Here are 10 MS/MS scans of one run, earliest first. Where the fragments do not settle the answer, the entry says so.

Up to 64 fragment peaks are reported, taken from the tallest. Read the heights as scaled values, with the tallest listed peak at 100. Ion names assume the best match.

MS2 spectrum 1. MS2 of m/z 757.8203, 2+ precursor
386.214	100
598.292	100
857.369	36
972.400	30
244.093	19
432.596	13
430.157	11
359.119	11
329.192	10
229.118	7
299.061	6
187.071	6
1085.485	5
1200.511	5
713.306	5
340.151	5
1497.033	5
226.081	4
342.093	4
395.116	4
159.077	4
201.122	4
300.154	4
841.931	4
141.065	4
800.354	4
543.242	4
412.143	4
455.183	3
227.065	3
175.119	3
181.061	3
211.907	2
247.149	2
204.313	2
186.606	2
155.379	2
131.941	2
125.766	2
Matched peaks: [(175.119, "y1 +R"), (329.192, "y3 +PG"), (386.214, "y4 +G"), (598.292, "y6 +PD"), (800.354, "y8 +SD"), (857.369, "y9 +G"), (972.400, "y10 +D"), (1085.485, "y11 +L"), (1200.511, "y12 +D"), (187.071, "b2 +AD"), (430.157, "b4 +QD"), (543.242, "b5 +L"), (412.143, "b4-H2O"), (159.077, "a2"), (201.122, "int(DL-CO)"), (229.118, "int(DL)"), (244.093, "int(DQ)"), (359.119, "int(DQD)")]
Proposed peptides:
#1 ADQDLDGSDPDGPGR | high, 99%

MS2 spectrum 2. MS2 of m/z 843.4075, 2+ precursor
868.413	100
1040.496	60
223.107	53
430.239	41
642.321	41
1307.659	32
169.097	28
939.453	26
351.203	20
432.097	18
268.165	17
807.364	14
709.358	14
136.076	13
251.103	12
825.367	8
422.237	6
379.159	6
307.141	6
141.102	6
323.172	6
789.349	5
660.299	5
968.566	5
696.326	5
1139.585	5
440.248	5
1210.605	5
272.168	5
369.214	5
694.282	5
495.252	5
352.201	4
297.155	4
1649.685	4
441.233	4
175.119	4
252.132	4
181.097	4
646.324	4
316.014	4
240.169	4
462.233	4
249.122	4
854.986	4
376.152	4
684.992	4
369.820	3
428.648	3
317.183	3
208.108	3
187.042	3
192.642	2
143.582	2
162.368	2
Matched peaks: [(175.119, "y1 +R"), (272.168, "y2 +P"), (430.239, "y4 +AS"), (642.321, "y6 +PD"), (868.413, "y8 +PE"), (939.453, "y9 +A"), (1040.496, "y10 +T"), (1139.585, "y11 +V"), (1210.605, "y12 +A"), (1307.659, "y13 +P"), (251.103, "b2 +SY"), (379.159, "b3 +Q"), (646.324, "b6 +PAV"), (709.358, "y14-H2O²⁺"), (223.107, "a2"), (141.102, "int(PA-CO)"), (169.097, "int(PA)"), (268.165, "int(PAV)"), (297.155, "int(QPA)"), (369.214, "int(PAVT)"), (440.248, "int(PAVTA)"), (136.076, "imm(Y)")]
Proposed peptides:
#1 SYQPAVTAPEPDASPR | high, 99%

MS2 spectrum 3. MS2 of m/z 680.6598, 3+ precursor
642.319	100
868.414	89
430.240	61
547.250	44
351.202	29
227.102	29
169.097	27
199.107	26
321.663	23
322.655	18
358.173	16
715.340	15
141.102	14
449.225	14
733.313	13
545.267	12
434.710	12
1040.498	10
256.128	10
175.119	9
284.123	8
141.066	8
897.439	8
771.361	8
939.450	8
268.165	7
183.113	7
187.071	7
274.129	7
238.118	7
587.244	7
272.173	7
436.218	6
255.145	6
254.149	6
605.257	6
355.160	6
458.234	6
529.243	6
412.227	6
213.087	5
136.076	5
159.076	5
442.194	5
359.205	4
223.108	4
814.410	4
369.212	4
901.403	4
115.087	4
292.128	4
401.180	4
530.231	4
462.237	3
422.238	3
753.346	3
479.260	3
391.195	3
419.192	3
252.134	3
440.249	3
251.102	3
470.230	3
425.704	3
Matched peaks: [(175.119, "y1 +R"), (272.173, "y2 +P"), (359.205, "y3 +S"), (430.240, "y4 +A"), (545.267, "y5 +D"), (642.319, "y6 +P"), (321.663, "y6²⁺"), (771.361, "y7 +E"), (868.414, "y8 +P"), (434.710, "y8²⁺"), (939.450, "y9 +A"), (470.230, "y9²⁺"), (1040.498, "y10 +T"), (187.071, "b2 +AD"), (284.123, "b3 +P"), (355.160, "b4 +A"), (442.194, "b5 +S"), (605.257, "b6 +Y"), (733.313, "b7 +Q"), (901.403, "b9 +PA"), (255.145, "y2-NH3"), (412.227, "y4-H2O"), (753.346, "y7-H2O"), (425.704, "y8-H2O²⁺"), (587.244, "b6-H2O"), (159.076, "a2"), (256.128, "a3"), (141.102, "int(PA-CO)"), (169.097, "int(PA)"), (199.107, "int(PE-CO)"), (213.087, "int(DP)"), (223.108, "int(SY-CO)"), (227.102, "int(PE)"), (251.102, "int(SY)"), (268.165, "int(PAV)"), (292.128, "int(YQ)"), (369.212, "int(PAVT)"), (419.192, "int(PASY)"), (440.249, "int(PAVTA)"), (547.250, "int(PASYQ)"), (136.076, "imm(Y)")]
Proposed peptides:
#1 ADPASYQPAVTAPEPDASPR | high, 99%

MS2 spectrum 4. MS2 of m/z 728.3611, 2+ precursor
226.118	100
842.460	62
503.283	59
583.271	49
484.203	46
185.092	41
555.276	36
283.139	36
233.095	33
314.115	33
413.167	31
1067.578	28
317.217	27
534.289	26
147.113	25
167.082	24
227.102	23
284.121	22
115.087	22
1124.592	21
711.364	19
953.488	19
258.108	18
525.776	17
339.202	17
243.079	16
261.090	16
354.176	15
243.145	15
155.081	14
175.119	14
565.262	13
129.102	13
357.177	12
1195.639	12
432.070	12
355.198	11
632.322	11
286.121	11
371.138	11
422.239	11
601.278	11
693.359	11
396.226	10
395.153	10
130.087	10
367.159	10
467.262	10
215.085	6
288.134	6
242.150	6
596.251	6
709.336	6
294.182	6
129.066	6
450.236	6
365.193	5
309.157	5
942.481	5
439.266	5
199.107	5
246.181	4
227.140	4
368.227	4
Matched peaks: [(147.113, "y1 +K"), (246.181, "y2 +V"), (317.217, "y3 +A"), (503.283, "y5 +GE"), (632.322, "y6 +E"), (365.193, "y7²⁺ +P"), (842.460, "y8 +L"), (1067.578, "y10 +PQ"), (534.289, "y10²⁺"), (1124.592, "y11 +G"), (1195.639, "y12 +A"), (261.090, "b2 +EM"), (129.102, "y1-H2O"), (130.087, "y1-NH3"), (711.364, "y7-H2O"), (953.488, "y9-NH3"), (525.776, "y10-NH3²⁺"), (243.079, "b2-H2O"), (314.115, "b3-H2O"), (371.138, "b4-H2O"), (596.251, "b6-H2O"), (709.336, "b7-H2O"), (233.095, "a2"), (226.118, "int(AGP)"), (258.108, "int(GEA)"), (283.139, "int(GPQ)"), (339.202, "int(PQL)"), (354.176, "int(AGPQ)"), (357.177, "int(GEAV)"), (396.226, "int(GPQL)"), (413.167, "int(PEGE)"), (484.203, "int(PEGEA)"), (583.271, "int(PEGEAV)")]
Proposed peptides:
#1 EMAGPQLPEGEAVK | high, 99%

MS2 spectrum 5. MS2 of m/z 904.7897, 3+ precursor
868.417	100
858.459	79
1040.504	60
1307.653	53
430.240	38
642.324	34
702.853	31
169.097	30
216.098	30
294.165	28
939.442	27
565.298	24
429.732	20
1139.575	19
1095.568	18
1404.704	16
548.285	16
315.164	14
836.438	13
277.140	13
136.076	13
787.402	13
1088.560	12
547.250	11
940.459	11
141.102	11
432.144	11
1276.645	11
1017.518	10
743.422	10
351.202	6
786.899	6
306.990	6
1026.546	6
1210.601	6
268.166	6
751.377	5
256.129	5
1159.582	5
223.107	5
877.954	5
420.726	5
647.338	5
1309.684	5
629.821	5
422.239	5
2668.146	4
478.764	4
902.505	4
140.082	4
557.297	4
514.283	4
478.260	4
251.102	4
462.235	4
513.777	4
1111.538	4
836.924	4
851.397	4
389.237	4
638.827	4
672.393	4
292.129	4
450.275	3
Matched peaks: [(430.240, "y4"), (642.324, "y6 +PD"), (868.417, "y8 +PE"), (939.442, "y9 +A"), (1040.504, "y10 +T"), (1139.575, "y11 +V"), (1210.601, "y12 +A"), (1307.653, "y13 +P"), (294.165, "b2 +HR"), (672.393, "b6"), (743.422, "b7 +A"), (858.459, "b8 +D"), (429.732, "b8²⁺"), (478.260, "b9²⁺ +P"), (1026.546, "b10 +A"), (513.777, "b10²⁺"), (557.297, "b11²⁺ +S"), (1276.645, "b12 +Y"), (638.827, "b12²⁺"), (1404.704, "b13 +Q"), (702.853, "b13²⁺"), (751.377, "b14²⁺ +P"), (786.899, "b15²⁺ +A"), (836.438, "b16²⁺ +V"), (851.397, "y8-NH3"), (277.140, "b2-NH3"), (420.726, "b8-H2O²⁺"), (1095.568, "b11-H2O"), (548.285, "b11-H2O²⁺"), (629.821, "b12-H2O²⁺"), (877.954, "b17-H2O²⁺"), (141.102, "int(PA-CO)"), (169.097, "int(PA)"), (223.107, "int(SY-CO)"), (251.102, "int(SY)"), (256.129, "int(PAS)"), (268.166, "int(PAV)"), (292.129, "int(YQ)"), (547.250, "int(PASYQ)"), (565.298, "int(PPALAD)"), (136.076, "imm(Y)"), (478.764, "b9²⁺+i"), (787.402, "b15²⁺+i")]
Proposed peptides:
#1 HRPPALADPASYQPAVTAPEPDASPR as its M+1 isotope | fairly high, 90%

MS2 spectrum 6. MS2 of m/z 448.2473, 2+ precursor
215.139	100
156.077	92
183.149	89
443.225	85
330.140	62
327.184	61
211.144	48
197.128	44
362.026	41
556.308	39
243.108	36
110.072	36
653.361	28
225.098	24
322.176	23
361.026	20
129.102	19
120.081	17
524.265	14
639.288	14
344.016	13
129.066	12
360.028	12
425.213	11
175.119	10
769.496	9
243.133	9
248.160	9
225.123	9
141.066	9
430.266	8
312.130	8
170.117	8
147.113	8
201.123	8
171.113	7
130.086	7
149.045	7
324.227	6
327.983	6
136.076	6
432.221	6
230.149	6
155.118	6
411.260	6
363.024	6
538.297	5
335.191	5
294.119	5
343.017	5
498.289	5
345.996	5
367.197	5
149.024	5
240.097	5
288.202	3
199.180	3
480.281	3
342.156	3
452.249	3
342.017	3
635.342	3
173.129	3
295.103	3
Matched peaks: [(156.077, "y1 +H"), (243.108, "y2 +S"), (330.140, "y3 +S"), (443.225, "y4 +I"), (556.308, "y5 +L"), (653.361, "y6 +P"), (327.184, "y6²⁺"), (243.133, "b2 +EL"), (225.098, "y2-H2O"), (312.130, "y3-H2O"), (425.213, "y4-H2O"), (538.297, "y5-H2O"), (225.123, "b2-H2O"), (322.176, "b3-H2O"), (215.139, "a2"), (173.129, "int(IS-CO)"), (183.149, "int(LP-CO)"), (201.123, "int(IS)"), (211.144, "int(LP)"), (324.227, "int(LPL)"), (411.260, "int(PLIS)"), (498.289, "int(PLISS)"), (110.072, "imm(H)")]
Proposed peptides:
#1 ELPLISSH | high, 99%

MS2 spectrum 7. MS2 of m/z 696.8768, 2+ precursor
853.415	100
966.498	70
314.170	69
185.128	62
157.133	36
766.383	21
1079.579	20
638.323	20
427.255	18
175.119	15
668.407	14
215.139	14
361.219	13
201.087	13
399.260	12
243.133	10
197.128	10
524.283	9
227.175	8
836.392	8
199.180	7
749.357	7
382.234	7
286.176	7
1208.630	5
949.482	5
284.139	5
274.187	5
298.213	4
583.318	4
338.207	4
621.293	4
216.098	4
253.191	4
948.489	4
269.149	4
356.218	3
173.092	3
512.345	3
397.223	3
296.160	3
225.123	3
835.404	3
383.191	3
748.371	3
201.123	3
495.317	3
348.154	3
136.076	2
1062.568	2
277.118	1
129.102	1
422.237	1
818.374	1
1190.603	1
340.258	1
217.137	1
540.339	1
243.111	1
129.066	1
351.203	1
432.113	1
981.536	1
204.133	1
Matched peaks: [(175.119, "y1 +R"), (274.187, "y2 +V"), (361.219, "y3 +S"), (524.283, "y4 +Y"), (638.323, "y5 +N"), (766.383, "y6 +Q"), (853.415, "y7 +S"), (966.498, "y8 +L"), (1079.579, "y9 +I"), (1208.630, "y10 +E"), (185.128, "b2 +LA"), (314.170, "b3 +E"), (427.255, "b4 +I"), (540.339, "b5 +L"), (621.293, "y5-NH3"), (748.371, "y6-H2O"), (749.357, "y6-NH3"), (835.404, "y7-H2O"), (836.392, "y7-NH3"), (948.489, "y8-H2O"), (1190.603, "y10-H2O"), (296.160, "b3-H2O"), (157.133, "a2"), (286.176, "a3"), (399.260, "a4"), (512.345, "a5"), (173.092, "int(AE-CO)"), (199.180, "int(IL-CO)"), (201.087, "int(AE)"), (201.123, "int(LS)"), (215.139, "int(EI-CO)"), (216.098, "int(SQ)"), (225.123, "int(EI-H2O)"), (227.175, "int(IL)"), (243.111, "int(QN)"), (243.133, "int(EI)"), (338.207, "int(EIL-H2O)"), (356.218, "int(EIL)"), (136.076, "imm(Y)")]
Proposed peptides:
#1 LAEILSQNYSVR | high, 99%

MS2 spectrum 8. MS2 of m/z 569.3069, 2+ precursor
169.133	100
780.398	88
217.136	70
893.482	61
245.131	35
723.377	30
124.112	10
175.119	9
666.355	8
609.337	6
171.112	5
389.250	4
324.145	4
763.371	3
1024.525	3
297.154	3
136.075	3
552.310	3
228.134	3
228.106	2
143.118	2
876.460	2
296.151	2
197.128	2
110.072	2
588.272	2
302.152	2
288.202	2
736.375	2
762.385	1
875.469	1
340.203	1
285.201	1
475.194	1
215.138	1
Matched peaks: [(175.119, "y1 +R"), (288.202, "y2 +I"), (389.250, "y3 +T"), (552.310, "y4 +Y"), (609.337, "y5 +G"), (666.355, "y6 +G"), (723.377, "y7 +G"), (780.398, "y8 +G"), (893.482, "y9 +L"), (1024.525, "y10 +M"), (245.131, "b2 +LM"), (762.385, "y8-H2O"), (763.371, "y8-NH3"), (875.469, "y9-H2O"), (876.460, "y9-NH3"), (340.203, "b3-H2O"), (217.136, "a2"), (143.118, "int(LG-CO)"), (171.112, "int(LG)"), (197.128, "int(TI-H2O)"), (215.138, "int(TI)"), (228.134, "int(LGG)"), (302.152, "int(MLG)"), (136.075, "imm(Y)")]
Proposed peptides:
#1 LMLGGGGYTIR | high, 99%

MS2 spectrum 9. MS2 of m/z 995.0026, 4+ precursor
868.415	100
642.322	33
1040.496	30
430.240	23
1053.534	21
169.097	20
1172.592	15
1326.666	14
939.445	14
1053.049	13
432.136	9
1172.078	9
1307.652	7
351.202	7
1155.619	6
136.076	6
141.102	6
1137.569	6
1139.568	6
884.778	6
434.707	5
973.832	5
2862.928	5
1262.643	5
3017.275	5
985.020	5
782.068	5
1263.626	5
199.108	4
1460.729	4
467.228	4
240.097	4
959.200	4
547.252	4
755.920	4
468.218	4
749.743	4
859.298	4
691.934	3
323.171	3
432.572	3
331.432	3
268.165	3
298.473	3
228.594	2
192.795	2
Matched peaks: [(430.240, "y4"), (642.322, "y6 +PD"), (868.415, "y8 +PE"), (434.707, "y8²⁺"), (939.445, "y9 +A"), (1040.496, "y10 +T"), (1139.568, "y11 +V"), (1307.652, "y13 +PA"), (240.097, "b2-NH3"), (467.228, "b4-H2O"), (1053.049, "b20-H2O²⁺"), (1053.534, "b20-NH3²⁺"), (1137.569, "b22-NH3²⁺"), (1326.666, "b25-NH3²⁺"), (141.102, "int(PA-CO)"), (169.097, "int(PA)"), (268.165, "int(PAV)"), (547.252, "int(PASYQ)"), (136.076, "imm(Y)")]
Proposed peptides:
#1 QQLDESPAVPLSHRPPALADPASYQPAVTAPEPDASPR as its M+1 isotope | low, 60%

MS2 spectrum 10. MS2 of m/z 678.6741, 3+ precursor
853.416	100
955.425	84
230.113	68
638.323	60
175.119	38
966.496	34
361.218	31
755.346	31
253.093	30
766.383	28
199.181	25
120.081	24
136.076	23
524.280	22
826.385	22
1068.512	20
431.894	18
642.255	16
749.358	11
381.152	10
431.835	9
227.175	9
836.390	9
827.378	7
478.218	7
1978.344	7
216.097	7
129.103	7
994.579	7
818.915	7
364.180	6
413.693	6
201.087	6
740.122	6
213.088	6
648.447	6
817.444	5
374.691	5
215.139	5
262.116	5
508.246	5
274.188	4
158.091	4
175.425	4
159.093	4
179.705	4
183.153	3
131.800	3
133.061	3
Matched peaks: [(175.119, "y1 +R"), (274.188, "y2 +V"), (361.218, "y3 +S"), (524.280, "y4 +Y"), (638.323, "y5 +N"), (766.383, "y6 +Q"), (853.416, "y7 +S"), (966.496, "y8 +L"), (253.093, "b2 +DH"), (381.152, "b3 +Q"), (642.255, "b5 +FN"), (755.346, "b6 +L"), (826.385, "b7 +A"), (413.693, "b7²⁺"), (955.425, "b8 +E"), (478.218, "b8²⁺"), (1068.512, "b9 +I"), (158.091, "y1-NH3"), (749.358, "y6-NH3"), (374.691, "y6-H2O²⁺"), (836.390, "y7-NH3"), (818.915, "y14-NH3²⁺"), (199.181, "int(IL-CO)"), (201.087, "int(AE)"), (216.097, "int(SQ)"), (227.175, "int(IL)"), (262.116, "int(FN)"), (120.081, "imm(F)"), (136.076, "imm(Y)")]
Proposed peptides:
#1 DHQFNLAEILSQNYSVR | high, 99%

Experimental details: Sample from Homo sapiens. Fragmentation | HCD.